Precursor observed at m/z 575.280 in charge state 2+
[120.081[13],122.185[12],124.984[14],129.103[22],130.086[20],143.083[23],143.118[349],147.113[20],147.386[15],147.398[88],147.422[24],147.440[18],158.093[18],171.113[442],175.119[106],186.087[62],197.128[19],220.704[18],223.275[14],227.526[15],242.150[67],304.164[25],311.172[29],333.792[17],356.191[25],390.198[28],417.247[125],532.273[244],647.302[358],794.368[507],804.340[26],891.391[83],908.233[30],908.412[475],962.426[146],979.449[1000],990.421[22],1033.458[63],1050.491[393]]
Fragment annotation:
* 175.119 = y1
* 304.164 = y2
* 417.247 = y3
* 532.273 = y4
* 647.302 = y5
* 794.368 = y6
* 908.412 = y7
* 979.449 = y8
* 1050.491 = y9
* 171.113 = b2
* 242.150 = b3
* 356.191 = b4
* 158.093 = y1-NH3
* 891.391 = y7-NH3
* 962.426 = y8-NH3
* 1033.458 = y9-NH3
* 143.118 = a2
* 143.083 = internal AA
* 186.087 = internal AN
* 120.081 = imm F
First choice: VAANFDDIER
Certainty: 99%
Mods: none; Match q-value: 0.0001; Protein: ADP-ribosylation factor GTPase-activating protein 3 (LOC113500324, A0A7E5W8B3); Location: 215-224; Measured neutral mass: 1148.545 Da

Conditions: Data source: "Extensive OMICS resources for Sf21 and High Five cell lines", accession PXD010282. The study covers Spodoptera frugiperda and Trichoplusia ni. The sample: strain: High Five; material: cells; extract: tryptic peptides, high pH reversed-phase prefractionated; method: MaxQuant Andromeda peak list, HCD FTMS. Protease used: trypsin. Fragment peaks have been charge-reduced to 1+ wherever their charge could be determined.